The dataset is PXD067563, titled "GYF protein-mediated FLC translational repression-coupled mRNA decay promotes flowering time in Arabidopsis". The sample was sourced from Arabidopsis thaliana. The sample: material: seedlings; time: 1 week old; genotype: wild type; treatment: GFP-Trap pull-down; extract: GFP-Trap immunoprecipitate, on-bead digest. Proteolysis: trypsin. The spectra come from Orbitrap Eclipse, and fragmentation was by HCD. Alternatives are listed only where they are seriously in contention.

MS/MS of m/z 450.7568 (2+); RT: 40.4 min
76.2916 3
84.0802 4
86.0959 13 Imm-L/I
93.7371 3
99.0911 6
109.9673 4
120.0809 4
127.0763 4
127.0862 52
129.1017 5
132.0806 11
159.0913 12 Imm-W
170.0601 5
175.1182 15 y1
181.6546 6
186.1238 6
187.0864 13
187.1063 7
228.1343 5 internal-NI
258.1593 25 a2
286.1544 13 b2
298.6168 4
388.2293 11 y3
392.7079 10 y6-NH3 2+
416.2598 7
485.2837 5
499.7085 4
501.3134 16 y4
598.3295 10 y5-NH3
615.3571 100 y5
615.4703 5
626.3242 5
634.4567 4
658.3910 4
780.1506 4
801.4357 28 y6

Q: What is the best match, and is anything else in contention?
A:
1) VWNINVR - very strong, 99%

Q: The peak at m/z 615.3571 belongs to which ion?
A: The peak at m/z 615.3571 is y5: the last 5 residues (NINVR), charge 1+.

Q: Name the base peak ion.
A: Peak at m/z 615.3571, assigned y5: the last 5 residues (NINVR), charge 1+.

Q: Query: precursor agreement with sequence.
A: Calculated m/z 450.7561 implies an error of +1.5 ppm.

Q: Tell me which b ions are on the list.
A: b2.